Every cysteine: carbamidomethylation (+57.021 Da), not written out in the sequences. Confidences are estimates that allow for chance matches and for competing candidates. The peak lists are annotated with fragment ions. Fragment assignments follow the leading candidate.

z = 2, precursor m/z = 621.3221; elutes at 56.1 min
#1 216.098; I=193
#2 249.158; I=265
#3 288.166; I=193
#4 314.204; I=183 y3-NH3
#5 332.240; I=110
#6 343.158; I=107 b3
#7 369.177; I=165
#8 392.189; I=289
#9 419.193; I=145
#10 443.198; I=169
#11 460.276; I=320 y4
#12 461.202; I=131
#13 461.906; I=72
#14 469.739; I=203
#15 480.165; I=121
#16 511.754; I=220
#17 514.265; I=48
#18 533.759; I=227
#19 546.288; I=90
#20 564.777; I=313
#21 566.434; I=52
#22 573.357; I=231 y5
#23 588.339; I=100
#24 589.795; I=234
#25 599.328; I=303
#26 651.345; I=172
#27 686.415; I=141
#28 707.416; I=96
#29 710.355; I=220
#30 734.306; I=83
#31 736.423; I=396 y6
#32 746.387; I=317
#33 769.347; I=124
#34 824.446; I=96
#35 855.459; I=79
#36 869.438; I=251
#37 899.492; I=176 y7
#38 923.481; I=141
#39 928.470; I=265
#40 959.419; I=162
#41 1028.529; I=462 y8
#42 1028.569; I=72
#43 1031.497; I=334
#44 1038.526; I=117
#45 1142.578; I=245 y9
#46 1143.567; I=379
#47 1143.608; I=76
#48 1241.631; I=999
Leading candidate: VNEYYIEALK
Confidence in the match: 0.99
Lower-ranked matches: none close
Modifications: none
Chemical formula: C58H88N12O18
Mass error: -3.5 ppm
Bonds covered: 6 of 9
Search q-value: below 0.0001
Taxon: Flavobacterium johnsoniae

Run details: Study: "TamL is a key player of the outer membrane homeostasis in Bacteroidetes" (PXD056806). The biological source of the sample is Flavobacterium johnsoniae. Conditions of this sample: medium: CYE medium. The peptides come from proteins digested with trypsin. Recorded on timsTOF Pro.